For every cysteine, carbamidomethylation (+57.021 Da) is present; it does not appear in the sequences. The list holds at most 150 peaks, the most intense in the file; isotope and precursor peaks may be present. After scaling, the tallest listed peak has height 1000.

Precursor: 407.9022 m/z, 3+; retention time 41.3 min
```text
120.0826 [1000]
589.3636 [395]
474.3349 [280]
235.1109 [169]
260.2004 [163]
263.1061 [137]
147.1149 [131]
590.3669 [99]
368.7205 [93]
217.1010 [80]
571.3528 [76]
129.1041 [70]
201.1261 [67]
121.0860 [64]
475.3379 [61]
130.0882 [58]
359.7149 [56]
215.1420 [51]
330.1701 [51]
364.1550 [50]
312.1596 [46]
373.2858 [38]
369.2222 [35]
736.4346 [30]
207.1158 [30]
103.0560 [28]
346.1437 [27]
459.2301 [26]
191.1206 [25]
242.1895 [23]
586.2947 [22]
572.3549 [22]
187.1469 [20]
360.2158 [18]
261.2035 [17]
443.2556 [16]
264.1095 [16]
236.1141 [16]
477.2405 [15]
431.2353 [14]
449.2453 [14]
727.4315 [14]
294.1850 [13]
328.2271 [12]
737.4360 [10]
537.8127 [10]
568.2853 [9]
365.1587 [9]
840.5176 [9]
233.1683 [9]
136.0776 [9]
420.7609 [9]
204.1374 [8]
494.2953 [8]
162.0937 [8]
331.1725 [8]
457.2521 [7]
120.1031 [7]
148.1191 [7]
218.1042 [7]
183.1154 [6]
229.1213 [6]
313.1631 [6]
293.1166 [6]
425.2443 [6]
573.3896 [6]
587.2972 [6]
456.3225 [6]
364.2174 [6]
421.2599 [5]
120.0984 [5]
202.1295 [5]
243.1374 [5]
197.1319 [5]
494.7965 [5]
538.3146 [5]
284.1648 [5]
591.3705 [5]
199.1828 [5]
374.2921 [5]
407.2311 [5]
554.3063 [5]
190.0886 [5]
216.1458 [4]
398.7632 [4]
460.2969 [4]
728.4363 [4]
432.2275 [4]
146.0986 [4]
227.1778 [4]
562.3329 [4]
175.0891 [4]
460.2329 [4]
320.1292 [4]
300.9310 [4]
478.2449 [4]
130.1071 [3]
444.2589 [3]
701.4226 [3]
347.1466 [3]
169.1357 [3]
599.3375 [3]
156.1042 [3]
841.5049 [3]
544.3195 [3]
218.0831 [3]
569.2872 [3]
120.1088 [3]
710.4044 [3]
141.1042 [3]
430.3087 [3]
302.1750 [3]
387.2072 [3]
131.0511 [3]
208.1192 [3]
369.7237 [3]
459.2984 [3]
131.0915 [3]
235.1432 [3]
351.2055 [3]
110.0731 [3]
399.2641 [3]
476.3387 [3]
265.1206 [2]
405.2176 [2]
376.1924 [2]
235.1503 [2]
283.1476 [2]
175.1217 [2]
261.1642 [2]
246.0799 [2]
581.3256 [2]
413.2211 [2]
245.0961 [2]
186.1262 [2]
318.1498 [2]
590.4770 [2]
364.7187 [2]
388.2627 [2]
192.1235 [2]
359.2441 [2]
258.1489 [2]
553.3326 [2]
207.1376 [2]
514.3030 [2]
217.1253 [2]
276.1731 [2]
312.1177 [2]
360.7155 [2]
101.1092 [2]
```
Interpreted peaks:
y1 +K: 147.1149
y2 +G: 204.1374
y5 +PNV: 514.3030
y7 +GR: 727.4315
y7++: 364.2174
y8 +I: 840.5176
y8++: 420.7609
y9++ +F: 494.2953
y10++ +S: 537.8127
b2 +FS: 235.1109
y1-NH3: 130.0882
y7-NH3: 710.4044
b2-H2O: 217.1010
b4-H2O: 477.2405
a2: 207.1158
imm. F: 120.0826
y1-NH3 isotope: 131.0915
y1 isotope: 148.1191
a2 isotope: 208.1192
b2-H2O isotope: 218.1042
b2 isotope: 236.1141
y7++ isotope: 364.7187
y8++ isotope: 421.2599
b4-H2O isotope: 478.2449
y9++ isotope: 494.7965
y10++ isotope: 538.3146
y7 isotope: 728.4363
Top candidate: FSFIGRPNVGK
Est. probability: 0.90
Next best: none
Elemental formula: C57H88N16O14 | Monoisotopic mass: 1220.6666 Da | Error: +14.9 ppm | Intensity explained: 39% | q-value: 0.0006 | Protein: GTPase Der (der, A0A2R8A0H8) | Position in protein: 178-188 | Neutral mass: 1220.685 Da | Order not fixed by the main ion series: G5-R6, P7-V9

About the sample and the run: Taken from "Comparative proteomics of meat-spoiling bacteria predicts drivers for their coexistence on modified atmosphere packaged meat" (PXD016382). Conditions of this sample: material: bacterial cells; medium: meat simulation medium; time: exponential growth phase. The digesting enzyme was trypsin. Acquisition details: instrument Q Exactive HF-X, fragmentation HCD.